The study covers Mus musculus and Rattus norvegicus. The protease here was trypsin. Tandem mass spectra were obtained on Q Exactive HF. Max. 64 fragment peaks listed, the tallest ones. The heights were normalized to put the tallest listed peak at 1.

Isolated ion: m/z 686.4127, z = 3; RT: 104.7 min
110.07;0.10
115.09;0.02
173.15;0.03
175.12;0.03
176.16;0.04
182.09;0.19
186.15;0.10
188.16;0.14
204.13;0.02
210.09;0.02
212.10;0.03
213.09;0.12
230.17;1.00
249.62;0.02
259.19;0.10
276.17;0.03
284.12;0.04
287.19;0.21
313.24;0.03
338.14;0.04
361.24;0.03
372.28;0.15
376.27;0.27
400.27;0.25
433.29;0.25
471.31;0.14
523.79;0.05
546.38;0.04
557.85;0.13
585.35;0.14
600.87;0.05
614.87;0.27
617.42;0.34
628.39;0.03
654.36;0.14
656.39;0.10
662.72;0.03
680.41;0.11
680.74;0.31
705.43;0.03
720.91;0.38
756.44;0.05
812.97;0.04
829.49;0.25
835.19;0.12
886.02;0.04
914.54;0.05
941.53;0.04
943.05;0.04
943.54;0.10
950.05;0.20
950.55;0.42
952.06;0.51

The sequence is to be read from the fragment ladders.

Neutral mass 2056.216 Da (precursor m/z 686.4127, 3+).

We read the y series from the C-terminus, starting from water plus a proton (19.018):
y1 376.27: +357.25 = K(+229.16)
y2 433.29: +57.02 = G
y3 546.38: +113.09 = L/I
y4 617.42: +71.04 = A
y6 829.49: +212.07 = maybe D + P; order not shown
y7 943.54: +114.05 = N
From the last y ion up to MH+: 1113.68 = a stretch of undetermined residues

b ladder, starting at 1.007 for a proton, read from the N-terminus:
b1 287.19: +286.18 = G with the terminal +229.16
b2 400.27: +113.08 = L/I
b3 471.31: +71.04 = A
b4 585.35: +114.04 = N
b5 656.39: +71.04 = A

b 656.39 plus y 943.54 differs from the neutral mass plus two protons by 458.30 = maybe K(+229.16) + T; order not shown

The steps fix (tmt)-GLANA<gap 458.30>N<gap 212.07>ALGK(tmt), where a mass stands for residues that they leave open. L is written for L/I.

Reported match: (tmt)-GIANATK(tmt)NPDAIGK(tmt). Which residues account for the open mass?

The gap of 458.30 is TK(tmt), calculated 458.306.
The gap of 212.07 is PD, calculated 212.080.
Its calculated mass is 2056.225 Da, and the precursor gives 2056.216.

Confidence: very high, 99%
Identified fragments: internal NP (212.10), internal PD (213.09), cleaved tag (230.17), a1 (259.19), internal PDA (284.12), b1 (287.19), a2 (372.28), y1 (376.27), b2 (400.27), y2 (433.29), b3 (471.31), y3 (546.38), b7++ (557.85), b4 (585.35), b8++ (614.87), y4 (617.42), a5 (628.39), b5 (656.39), parent-H2O+++ (680.41), parent-NH3+++ (680.74), b10++ (720.91), b11++ (756.44), b12++ (812.97), y6 (829.49), y13++ (886.02), y7 (943.54)